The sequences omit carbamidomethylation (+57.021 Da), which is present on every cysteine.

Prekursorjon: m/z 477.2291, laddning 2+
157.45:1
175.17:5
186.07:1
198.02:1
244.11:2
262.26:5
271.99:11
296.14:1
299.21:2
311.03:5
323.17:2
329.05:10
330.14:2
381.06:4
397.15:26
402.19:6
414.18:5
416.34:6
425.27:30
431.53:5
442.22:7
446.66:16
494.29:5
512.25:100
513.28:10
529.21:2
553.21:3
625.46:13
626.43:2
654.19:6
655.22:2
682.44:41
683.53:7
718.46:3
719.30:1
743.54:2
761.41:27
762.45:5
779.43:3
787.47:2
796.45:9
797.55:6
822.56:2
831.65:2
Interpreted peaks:
175.17 → y1
262.26 → y2
271.99 → b2
311.03 → b3-H2O
329.05 → b3
414.18 → a4
425.27 → y3
442.22 → b4
494.29 → y4-H2O
512.25 → y4
513.28 → y4 isotope
625.46 → y5
626.43 → y5 isotope
682.44 → y6
683.53 → y6 isotope
761.41 → b7-H2O
796.45 → y7
Best hit: (+26.02)-MNGLSYSR 85% or anything else 15%
PTMs: an acetaldehyde adduct on the N-terminus
Matched intensity: 72%
Bonds covered: 7 of 7
Protein: Large ribosomal subunit protein bL20 (rplT, P55873)

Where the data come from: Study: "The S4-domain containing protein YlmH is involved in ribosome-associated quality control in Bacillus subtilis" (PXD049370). This one is from Bacillus subtilis subsp. subtilis str. 168. The study looks for new ribosome rescue factors in Bacillus subtilis and identifies YlmH as a ribosome-associated quality control factor. Proteomics of anti-FLAG pull-downs (YlmH-FLAG, other tagged proteins and an untagged control) confirmed that YlmH co-purifies with 50S ribosomal subunit proteins. Conditions of this sample: strain: 168; material: cells; medium: LB; extract: anti-FLAG affinity pull-down, in-gel tryptic digest. Protease used: trypsin. Instrument for these spectra: Q Exactive Plus. Fragments were measured at unit resolution, so match them within 0.5 m/z.